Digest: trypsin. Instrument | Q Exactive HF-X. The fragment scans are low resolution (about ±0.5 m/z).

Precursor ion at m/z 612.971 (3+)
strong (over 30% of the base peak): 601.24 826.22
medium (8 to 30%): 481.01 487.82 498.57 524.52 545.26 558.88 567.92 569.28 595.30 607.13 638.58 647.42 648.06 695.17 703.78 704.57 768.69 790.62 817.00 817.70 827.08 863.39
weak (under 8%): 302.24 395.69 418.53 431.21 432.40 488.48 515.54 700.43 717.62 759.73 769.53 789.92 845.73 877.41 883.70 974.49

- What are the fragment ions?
  790.62 [y(8)]; 877.41 [y(9) +S]; 974.49 [y(10) +P]; 487.82 [y(10)++]; 569.28 [y(11)++ +Y]; 647.42 [y(12)++ +R]; 768.69 [y(14)++ +EL]; 826.22 [y(15)++ +D]; 883.70 [y(16)++ +D]; 302.24 [b(3) +ADD]; 431.21 [b(4) +E]; 700.43 [b(6) +LR]; 863.39 [b(7) +Y]; 481.01 [b(8)++ +P]; 524.52 [b(9)++ +S]; 567.92 [b(10)++ +S]; 717.62 [b(13)++ +GEL]; 638.58 [y(12)-H2O++]; 695.17 [y(13)-H2O++]; 759.73 [y(14)-H2O++]; 515.54 [b(9)-H2O++]; 558.88 [b(10)-H2O++]; 703.78 [y(7) or y(13)++]; 607.13 [parent-H2O+++]

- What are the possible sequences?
  ADDELRYPSSGELSGIK, confident

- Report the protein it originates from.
  Allophycocyanin subunit alpha-B (apcD, O68966, Picosynechococcus sp.), residues 11 to 27.